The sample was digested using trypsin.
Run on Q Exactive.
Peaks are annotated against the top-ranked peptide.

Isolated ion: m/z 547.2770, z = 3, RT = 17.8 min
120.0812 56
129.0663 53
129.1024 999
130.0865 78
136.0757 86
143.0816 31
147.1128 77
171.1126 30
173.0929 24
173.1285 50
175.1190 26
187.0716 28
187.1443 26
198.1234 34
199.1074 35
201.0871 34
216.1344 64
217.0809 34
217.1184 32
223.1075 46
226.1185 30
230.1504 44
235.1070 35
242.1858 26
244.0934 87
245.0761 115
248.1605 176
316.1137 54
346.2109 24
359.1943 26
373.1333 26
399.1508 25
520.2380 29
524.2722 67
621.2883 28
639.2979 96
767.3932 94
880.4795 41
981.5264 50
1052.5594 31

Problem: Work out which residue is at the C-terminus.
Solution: K, that is, lysine.

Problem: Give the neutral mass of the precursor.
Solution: The value is 1638.809 Da, the product of (m/z − 1.00728) and 3.

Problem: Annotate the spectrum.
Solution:
y1-H2O 129.1024
y2 248.1605
y5 639.2979
y6 767.3932
internal GAD 244.0934
y1-NH3 130.0865
y1 147.1128
y4 524.2722
b2 216.1344
immonium F 120.0812
internal ADE 316.1137
y8 981.5264
y2-H2O 230.1504
y7 880.4795
b2-NH3 199.1074
b2-H2O 198.1234
y9 1052.5594
internal KDFE 520.2380
y5-H2O 621.2883
y3-H2O 359.1943
internal GADE 373.1333

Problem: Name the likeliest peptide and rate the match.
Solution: {"SKGADEATIKDFETK": "99%"}

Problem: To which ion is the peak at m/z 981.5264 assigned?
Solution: Peak at m/z 981.5264, assigned y8: the last 8 residues (TIKDFETK), charge 1+.

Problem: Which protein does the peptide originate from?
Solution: Translationally-controlled tumor protein homolog (AA0117_g698, A0A177DY97, Alternaria alternata), residues 100 to 114.